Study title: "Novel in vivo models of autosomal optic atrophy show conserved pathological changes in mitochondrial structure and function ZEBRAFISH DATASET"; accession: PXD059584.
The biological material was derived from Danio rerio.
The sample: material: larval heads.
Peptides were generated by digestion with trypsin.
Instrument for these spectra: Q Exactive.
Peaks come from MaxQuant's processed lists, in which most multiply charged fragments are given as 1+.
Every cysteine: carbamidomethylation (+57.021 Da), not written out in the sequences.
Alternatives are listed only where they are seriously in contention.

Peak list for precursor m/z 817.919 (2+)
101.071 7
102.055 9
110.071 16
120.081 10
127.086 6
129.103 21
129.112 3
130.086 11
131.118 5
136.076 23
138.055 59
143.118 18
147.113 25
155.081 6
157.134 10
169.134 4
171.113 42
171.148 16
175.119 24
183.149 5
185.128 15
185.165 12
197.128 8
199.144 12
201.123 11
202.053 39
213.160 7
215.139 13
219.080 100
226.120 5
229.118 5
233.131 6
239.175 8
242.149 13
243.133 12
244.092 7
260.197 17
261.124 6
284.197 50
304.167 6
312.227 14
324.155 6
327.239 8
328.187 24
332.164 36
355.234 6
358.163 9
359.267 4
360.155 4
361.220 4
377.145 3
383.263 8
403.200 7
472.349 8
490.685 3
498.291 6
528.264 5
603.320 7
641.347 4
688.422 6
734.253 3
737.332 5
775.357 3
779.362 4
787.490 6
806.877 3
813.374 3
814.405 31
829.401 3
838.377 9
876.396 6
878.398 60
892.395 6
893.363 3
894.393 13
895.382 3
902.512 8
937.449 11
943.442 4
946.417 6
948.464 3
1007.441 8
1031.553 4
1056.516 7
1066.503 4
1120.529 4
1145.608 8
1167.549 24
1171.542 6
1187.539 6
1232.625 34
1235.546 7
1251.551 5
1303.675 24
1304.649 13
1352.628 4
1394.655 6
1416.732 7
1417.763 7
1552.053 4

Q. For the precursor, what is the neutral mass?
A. With 1.00728 as the proton mass, (m/z − 1.00728) × 2 = 1633.823 Da.

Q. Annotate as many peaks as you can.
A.
102.055	Imm-E
129.103	y1-H2O+
130.086	y1-NH3+
147.113	y1+
155.081	b2-CH4SO+
219.080	b2+
260.197	y2+
304.167	a3+
332.164	b3+
359.267	y3+
403.200	b4+
472.349	y4+
688.422	y6+
787.490	y7+
902.512	y8+
1031.553	y9+
1145.608	y10+
1232.625	y11+
1303.675	y12+

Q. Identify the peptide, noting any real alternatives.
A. AM[Oxidation]IASNEDVSELVIK (secure, 99%)

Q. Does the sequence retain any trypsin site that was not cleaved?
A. It has none.

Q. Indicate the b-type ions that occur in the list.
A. b2, b3 and b4.

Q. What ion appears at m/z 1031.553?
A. m/z 1031.553 is due to y9+, that is, the last 9 residues (EDVSELVIK), charge 1+.